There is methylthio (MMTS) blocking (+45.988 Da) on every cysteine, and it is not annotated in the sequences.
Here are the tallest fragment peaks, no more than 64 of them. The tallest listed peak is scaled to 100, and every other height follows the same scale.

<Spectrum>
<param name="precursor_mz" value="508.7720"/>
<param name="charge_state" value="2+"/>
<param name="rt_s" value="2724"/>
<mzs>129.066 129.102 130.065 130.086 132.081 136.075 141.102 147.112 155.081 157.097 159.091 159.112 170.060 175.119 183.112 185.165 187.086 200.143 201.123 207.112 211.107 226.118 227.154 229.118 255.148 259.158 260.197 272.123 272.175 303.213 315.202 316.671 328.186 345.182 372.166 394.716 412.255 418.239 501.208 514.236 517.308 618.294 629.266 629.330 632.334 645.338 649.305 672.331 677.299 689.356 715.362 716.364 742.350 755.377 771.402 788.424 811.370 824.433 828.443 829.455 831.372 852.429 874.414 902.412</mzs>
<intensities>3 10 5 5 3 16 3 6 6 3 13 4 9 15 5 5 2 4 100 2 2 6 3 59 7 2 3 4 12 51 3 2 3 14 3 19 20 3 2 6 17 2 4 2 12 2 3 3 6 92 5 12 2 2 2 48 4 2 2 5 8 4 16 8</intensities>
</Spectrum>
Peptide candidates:
1. DLVGDVDKR (confidence 99%)
Mods: none
Monoisotopic mass: 1015.5298 Da
Error: -0.4 ppm
Matched intensity: 65%
Backbone bonds with an ion: 7 of 8
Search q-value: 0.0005
Assignments: a2 at 201.123, y6 at 689.356, b2 at 229.118, y2 at 303.213, y7 at 788.424, y7++ at 394.716, y4 at 517.308, y1 at 175.119, y6++ at 345.182, y5 at 632.334, VG-CO internal at 129.102, VGD internal at 272.123, y3 at 418.239, VG internal at 157.097, y6-NH3 at 672.331, b3 at 328.186, y7-NH3 at 771.402, y4++ at 259.158, b2-H2O at 211.107, y5++ at 316.671
Another precursor seems to contribute: WLSSEPPAK/2 at m/z 507.77, with y1 at 147.112, y3 at 315.202, y4 at 412.255, y7 at 715.362, y8 at 828.443

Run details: Sampled organism(s): Marchantia polymorpha. Digestion was done with trypsin. Acquired on Orbitrap Exploris 480 with HCD.